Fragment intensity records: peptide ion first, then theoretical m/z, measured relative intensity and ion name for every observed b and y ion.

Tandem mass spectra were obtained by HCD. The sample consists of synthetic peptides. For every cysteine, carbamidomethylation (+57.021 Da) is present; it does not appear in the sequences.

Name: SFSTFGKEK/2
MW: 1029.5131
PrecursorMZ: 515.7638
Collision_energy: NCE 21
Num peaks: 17
147.113 11 y1
235.108 69 b2
276.155 6 y2
322.140 15 b3
355.198 1 y6^2
398.714 50 y7^2
404.250 2 y3
423.187 2 b4
461.272 22 y4
472.248 15 y8^2
570.256 2 b5
608.340 22 y5
709.388 22 y6
755.372 1 b7
796.420 100 y7
884.415 8 b8
943.488 1 y8

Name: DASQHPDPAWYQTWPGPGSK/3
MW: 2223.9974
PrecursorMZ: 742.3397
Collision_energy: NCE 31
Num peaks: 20
147.113 7 y1
187.071 3 b2
271.650 1 y6^2
291.166 2 y3
388.219 15 y4
445.241 12 y5
460.199 2 b9^2
539.221 15 b5
542.293 100 y6
553.239 2 b10^2
634.770 2 b11^2
728.373 23 y7
751.301 15 b7
829.420 19 y8
919.390 45 b9
919.400 45 b16^2
957.479 12 y9
1105.470 31 b10
1120.542 7 y10
1268.533 7 b11

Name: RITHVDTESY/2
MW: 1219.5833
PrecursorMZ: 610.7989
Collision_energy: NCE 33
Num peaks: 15
182.081 58 y1
269.113 49 y2
270.192 4 b2
304.187 14 b5^2
361.701 100 b6^2
371.240 8 b3
412.225 42 b7^2
476.746 61 b8^2
508.299 60 b4
520.262 34 b9^2
607.367 48 b5
722.394 55 b6
823.442 15 b7
952.485 43 b8
1039.517 8 b9

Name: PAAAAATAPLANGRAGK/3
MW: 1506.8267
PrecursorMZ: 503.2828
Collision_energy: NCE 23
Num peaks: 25
147.113 3 y1
169.097 30 b2
240.134 17 b3
301.672 3 y6^2
311.171 18 b4
337.191 6 y7^2
382.208 10 b5
442.259 77 y9^2
453.246 9 b6
477.778 15 y10^2
488.294 4 y5
528.301 15 y11^2
554.293 14 b7
563.820 24 y12^2
599.339 40 y13^2
602.337 17 y6
625.330 17 b8
634.857 37 y14^2
670.376 100 y15^2
673.374 25 y7
681.368 3 b16^2
705.894 51 y16^2
786.458 8 y8
835.467 3 b10
883.511 34 y9

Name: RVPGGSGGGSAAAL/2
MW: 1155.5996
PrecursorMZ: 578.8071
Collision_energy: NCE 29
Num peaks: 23
132.102 18 y1
203.139 45 y2
256.177 28 b2
274.176 6 y3
334.677 2 b8^2
345.213 1 y4
363.188 6 b9^2
406.704 24 b10^2
410.251 1 b4
442.223 67 b11^2
467.272 2 b5
477.741 100 b12^2
513.260 44 b13^2
546.288 1 y7
554.305 3 b6
611.326 2 b7
668.347 3 b8
725.369 7 b9
812.401 15 b10
883.438 46 b11
901.437 12 y12
954.475 66 b12
1025.512 20 b13

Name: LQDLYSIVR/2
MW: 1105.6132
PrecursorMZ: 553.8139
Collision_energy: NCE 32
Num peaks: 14
175.119 8 y1
242.150 24 b2
274.187 4 y2
319.187 1 y5^2
357.177 22 b3
375.729 1 y6^2
387.271 4 y3
470.261 1 b4
474.303 22 y4
497.272 1 y8^2
637.367 35 y5
750.451 25 y6
865.478 100 y7
993.536 9 y8

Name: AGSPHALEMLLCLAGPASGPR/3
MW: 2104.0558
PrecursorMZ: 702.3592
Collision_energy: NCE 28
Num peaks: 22
175.119 5 y1
216.098 5 b3
292.661 11 y6^2
329.193 4 y3
413.233 6 y9^2
487.262 5 y5
493.248 8 y10^2
504.253 11 b10^2
560.795 15 b11^2
584.315 39 y6
640.810 24 b12^2
641.337 100 y7
697.352 7 b13^2
712.374 69 y8
761.381 6 b15^2
825.458 25 y9
894.414 15 b9
945.490 12 y18^2
985.488 25 y10
1007.498 31 b10
1120.582 22 b11
1280.613 5 b12